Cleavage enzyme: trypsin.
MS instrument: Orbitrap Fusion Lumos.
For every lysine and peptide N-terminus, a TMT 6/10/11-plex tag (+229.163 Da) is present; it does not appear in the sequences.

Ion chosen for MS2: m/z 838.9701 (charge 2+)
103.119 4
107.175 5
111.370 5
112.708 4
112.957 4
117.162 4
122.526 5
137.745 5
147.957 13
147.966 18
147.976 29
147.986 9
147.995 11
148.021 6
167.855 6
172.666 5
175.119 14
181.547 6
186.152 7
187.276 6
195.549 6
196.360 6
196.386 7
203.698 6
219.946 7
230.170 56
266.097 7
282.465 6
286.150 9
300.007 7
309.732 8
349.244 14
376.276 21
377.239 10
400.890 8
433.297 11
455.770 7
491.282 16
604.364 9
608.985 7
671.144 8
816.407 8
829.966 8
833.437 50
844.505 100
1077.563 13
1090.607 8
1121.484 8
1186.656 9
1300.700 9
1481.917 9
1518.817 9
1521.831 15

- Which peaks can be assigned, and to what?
  175.12 y_1
844.51 y_7
1186.66 y_10
1300.70 y_11
377.24 b_1
491.28 b_2
604.36 b_3
833.44 b_5
1077.56 b_7
286.15 y_2-NH3
816.41 b_5-NH3
349.24 a_1
829.97 parent-H2O^2
230.17 cleaved tag

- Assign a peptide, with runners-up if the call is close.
  1. FNLNDPFLALQR	0.99